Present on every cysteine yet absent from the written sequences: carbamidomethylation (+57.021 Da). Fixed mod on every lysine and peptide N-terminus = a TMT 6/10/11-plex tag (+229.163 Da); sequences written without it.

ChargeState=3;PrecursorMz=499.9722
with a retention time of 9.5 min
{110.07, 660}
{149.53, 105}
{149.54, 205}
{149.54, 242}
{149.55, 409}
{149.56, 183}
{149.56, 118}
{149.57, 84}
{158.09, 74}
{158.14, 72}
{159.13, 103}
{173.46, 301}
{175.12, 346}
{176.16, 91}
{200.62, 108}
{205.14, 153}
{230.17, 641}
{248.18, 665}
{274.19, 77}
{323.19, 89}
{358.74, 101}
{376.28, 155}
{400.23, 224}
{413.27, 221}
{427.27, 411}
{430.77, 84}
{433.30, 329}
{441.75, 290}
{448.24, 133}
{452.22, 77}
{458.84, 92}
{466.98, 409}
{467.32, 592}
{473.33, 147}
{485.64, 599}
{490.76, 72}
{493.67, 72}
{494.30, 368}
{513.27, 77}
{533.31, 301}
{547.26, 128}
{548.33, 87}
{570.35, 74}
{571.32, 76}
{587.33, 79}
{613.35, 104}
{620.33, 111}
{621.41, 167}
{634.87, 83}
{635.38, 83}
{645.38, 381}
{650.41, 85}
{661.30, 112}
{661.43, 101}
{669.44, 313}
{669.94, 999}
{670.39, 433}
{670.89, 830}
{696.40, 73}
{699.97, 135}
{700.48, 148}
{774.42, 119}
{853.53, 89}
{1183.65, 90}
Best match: EKHPDGK, near certain, 99%
Mods: only the fixed ones; Chemical formula: C58[13C]12H115N14[15N]3O18; Intensity explained: 23%; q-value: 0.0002; From protein: ATP-citrate synthase (ACLY, P53396); Residues: 330-336; Organism: Homo sapiens; Measured neutral mass: 1496.895 Da; Stretches of unproven order: none
Labelled peaks: 376.28 y_1+, 433.30 y_2+, 548.33 y_3+, 645.38 y_4+, 323.19 y_4++, 570.35 y_6++, 358.74 b_2++, 853.53 b_3+, 427.27 b_3++, 533.31 b_5++, 110.07 imm(H), 230.17 cleaved tag

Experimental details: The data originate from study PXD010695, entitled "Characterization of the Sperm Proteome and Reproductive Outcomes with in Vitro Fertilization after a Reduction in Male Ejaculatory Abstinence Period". The sample originates from Homo sapiens. Sample conditions: material: sperm from semen; clinical group: normal. Digestion of the proteins employed trypsin. How were the spectra acquired? On Orbitrap Fusion, using HCD.